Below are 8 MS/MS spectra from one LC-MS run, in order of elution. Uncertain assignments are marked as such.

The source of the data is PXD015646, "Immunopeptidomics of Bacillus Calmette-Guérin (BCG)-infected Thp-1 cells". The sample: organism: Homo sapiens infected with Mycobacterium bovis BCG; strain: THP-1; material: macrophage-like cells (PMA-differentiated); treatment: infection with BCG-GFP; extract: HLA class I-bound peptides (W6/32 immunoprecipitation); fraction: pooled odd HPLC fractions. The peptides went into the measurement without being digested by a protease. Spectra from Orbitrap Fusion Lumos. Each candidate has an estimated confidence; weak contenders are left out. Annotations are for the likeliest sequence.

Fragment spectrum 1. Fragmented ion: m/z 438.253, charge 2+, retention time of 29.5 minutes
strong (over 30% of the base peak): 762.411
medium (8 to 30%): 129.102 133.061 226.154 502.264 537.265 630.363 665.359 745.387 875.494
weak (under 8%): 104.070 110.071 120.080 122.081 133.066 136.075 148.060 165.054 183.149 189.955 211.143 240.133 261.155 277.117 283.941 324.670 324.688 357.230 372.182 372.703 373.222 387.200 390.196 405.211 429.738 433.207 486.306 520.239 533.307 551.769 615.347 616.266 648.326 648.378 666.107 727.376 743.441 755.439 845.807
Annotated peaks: no assignments
Sequences that fit: no peptide assigned

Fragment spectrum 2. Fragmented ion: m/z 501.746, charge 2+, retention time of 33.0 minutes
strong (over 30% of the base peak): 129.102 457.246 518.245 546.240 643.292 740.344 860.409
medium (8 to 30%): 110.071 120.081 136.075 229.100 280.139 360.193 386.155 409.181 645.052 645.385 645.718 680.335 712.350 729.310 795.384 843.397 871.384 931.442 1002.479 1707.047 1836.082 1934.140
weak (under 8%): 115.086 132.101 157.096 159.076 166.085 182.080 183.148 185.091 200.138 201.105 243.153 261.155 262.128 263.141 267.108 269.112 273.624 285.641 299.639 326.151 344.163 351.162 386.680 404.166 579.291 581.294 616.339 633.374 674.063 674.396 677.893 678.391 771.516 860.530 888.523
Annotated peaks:
* 132.101 = y1+ +L
* 263.141 = y2+ +M
* 360.193 = y3+ +P
* 457.246 = y4+ +P
* 860.409 = y7+ +HEH
* 931.442 = y8+ +A
* 280.139 = b3+ +AAH
* 409.181 = b4+ +E
* 546.240 = b5+ +H
* 273.624 = b5++
* 643.292 = b6+ +P
* 740.344 = b7+ +P
* 871.384 = b8+ +M
* 262.128 = b3-H2O+
* 115.086 = a2+
* 518.245 = a5+
* 712.350 = a7+
* 1002.479 = parent+
* 201.105 = internal PM-CO
* 229.100 = internal PM
* 267.108 = internal HE
* 326.151 = internal PPM
* 386.155 = internal HEH-H2O
* 404.166 = internal HEH
* 110.071 = Imm-H
Sequences that fit:
#1 AAHEHPPML - confident
Explained intensity: 62%
Cleavages seen: 8 of 8
Stretches of unproven order: none

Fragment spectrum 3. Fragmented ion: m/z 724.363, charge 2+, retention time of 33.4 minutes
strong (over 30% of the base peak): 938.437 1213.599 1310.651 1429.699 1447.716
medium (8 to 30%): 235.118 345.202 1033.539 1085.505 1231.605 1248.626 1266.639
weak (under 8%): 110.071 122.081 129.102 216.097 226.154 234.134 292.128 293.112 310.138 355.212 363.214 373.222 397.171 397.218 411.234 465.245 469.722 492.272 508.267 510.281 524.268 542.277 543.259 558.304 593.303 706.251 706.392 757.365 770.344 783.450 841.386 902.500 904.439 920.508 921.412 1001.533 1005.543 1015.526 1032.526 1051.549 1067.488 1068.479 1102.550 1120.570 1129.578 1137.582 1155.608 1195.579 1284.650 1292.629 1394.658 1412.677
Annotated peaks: no assignments
Sequences that fit: not identified

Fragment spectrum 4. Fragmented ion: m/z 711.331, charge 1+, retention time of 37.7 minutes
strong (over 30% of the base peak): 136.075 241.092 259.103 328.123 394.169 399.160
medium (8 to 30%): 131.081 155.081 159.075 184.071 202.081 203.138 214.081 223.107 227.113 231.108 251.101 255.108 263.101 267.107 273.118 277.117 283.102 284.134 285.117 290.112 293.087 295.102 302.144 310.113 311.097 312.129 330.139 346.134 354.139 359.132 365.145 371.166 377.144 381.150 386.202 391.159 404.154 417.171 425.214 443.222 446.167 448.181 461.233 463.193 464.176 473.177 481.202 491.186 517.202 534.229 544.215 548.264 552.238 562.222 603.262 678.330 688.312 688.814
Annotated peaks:
* 203.138 = y2+ +AL
* 461.233 = y6+
* 548.264 = y7+ +S
* 251.101 = b2+ +YS
* 365.145 = b4+ +GG
* 386.202 = y5-H2O+
* 443.222 = y6-H2O+
* 404.154 = b5-H2O+
* 491.186 = b6-H2O+
* 562.222 = b7-H2O+
* 223.107 = a2+
* 184.071 = internal SGG-H2O
* 202.081 = internal SGG
* 259.103 = internal SGGG
* 273.118 = internal GGSA
* 136.075 = Imm-Y
Sequences that fit:
#1 YSGGGSAL - likely
#2 NSGSALY - unlikely
The evidence is split between these peptides.

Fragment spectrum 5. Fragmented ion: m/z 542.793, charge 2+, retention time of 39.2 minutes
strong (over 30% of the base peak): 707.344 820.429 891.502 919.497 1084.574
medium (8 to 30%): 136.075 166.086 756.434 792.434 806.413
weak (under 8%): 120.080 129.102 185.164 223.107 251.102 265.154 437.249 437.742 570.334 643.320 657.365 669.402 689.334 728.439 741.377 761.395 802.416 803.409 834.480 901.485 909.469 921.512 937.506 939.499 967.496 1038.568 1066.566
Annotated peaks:
* 166.086 = y1+ +F
* 265.154 = y2+ +V
* 834.480 = y7+
* 921.512 = y8+ +S
* 251.102 = b2+ +YS
* 707.344 = b6+
* 820.429 = b7+ +I
* 919.497 = b8+ +V
* 689.334 = b6-H2O+
* 802.416 = b7-H2O+
* 803.409 = b7-NH3+
* 901.485 = b8-H2O+
* 223.107 = a2+
* 792.434 = a7+
* 891.502 = a8+
* 1084.574 = parent+
* 120.080 = Imm-F
* 136.075 = Imm-Y
Sequences that fit:
#1 YSKRGDIVF - confident
Explained intensity: 83%
Cleavages seen: 5 of 8
Stretches of unproven order: K3-D6

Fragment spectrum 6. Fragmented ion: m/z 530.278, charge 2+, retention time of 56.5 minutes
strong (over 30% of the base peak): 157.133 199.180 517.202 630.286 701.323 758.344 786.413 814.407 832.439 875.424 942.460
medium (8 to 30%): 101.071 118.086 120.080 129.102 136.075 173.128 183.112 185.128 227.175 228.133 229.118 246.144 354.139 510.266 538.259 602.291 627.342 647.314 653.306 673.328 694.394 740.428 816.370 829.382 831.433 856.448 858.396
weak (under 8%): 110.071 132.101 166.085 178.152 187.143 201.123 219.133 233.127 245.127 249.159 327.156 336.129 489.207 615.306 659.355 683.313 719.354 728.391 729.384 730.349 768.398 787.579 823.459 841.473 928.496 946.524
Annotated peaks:
* 118.086 = y1+ +V
* 246.144 = y2+ +Q
* 659.355 = y5+ +HYI
* 875.424 = y7+ +TD
* 185.128 = b2+ +AI
* 538.259 = b5+ +TDH
* 701.323 = b6+ +Y
* 814.407 = b7+ +I
* 942.460 = b8+ +Q
* 228.133 = y2-H2O+
* 229.118 = y2-NH3+
* 858.396 = y7-NH3+
* 683.313 = b6-H2O+
* 157.133 = a2+
* 510.266 = a5+
* 673.328 = a6+
* 786.413 = a7+
* 336.129 = internal TDH-H2O
* 354.139 = internal TDH
* 517.202 = internal TDHY
* 101.071 = Imm-Q
* 110.071 = Imm-H
* 136.075 = Imm-Y
Sequences that fit:
#1 AITDHYIQV - probable
Explained intensity: 59%
Cleavages seen: 6 of 8
Stretches of unproven order: A1-I2, T3-D4

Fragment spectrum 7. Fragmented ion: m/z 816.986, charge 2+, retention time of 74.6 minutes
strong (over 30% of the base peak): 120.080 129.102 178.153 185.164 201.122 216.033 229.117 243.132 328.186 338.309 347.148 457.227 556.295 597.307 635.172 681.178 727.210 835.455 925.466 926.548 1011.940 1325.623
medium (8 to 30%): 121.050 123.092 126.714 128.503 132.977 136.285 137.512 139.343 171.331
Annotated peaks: no assignments
Sequences that fit: unidentified

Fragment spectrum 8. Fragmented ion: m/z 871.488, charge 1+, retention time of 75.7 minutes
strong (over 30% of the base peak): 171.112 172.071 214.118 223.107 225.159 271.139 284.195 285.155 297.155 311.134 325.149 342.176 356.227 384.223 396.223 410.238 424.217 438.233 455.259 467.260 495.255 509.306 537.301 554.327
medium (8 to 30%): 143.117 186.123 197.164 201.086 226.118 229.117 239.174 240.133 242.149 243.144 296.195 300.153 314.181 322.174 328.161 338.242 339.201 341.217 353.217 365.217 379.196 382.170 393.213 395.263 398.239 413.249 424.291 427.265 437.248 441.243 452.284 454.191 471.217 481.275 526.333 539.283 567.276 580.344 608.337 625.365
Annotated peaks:
* 171.112 = b2+ +GL
* 284.195 = b3+ +L
* 341.217 = b4+ +G
* 455.259 = b5+ +N
* 554.327 = b6+ +V
* 625.365 = b7+ +A
* 229.117 = y2-H2O+
* 300.153 = y3-H2O+
* 437.248 = b5-H2O+
* 438.233 = b5-NH3+
* 537.301 = b6-NH3+
* 608.337 = b7-NH3+
* 143.117 = a2+
* 427.265 = a5+
* 526.333 = a6+
* 271.139 = internal GNV
* 285.155 = internal LGN
* 342.176 = internal GNVA
* 384.223 = internal LGNV
* 398.239 = internal LLGN
Sequences that fit:
#1 GLLGNVAEV - likely
#2 GNVLAVALD - unlikely
The evidence is split between these peptides.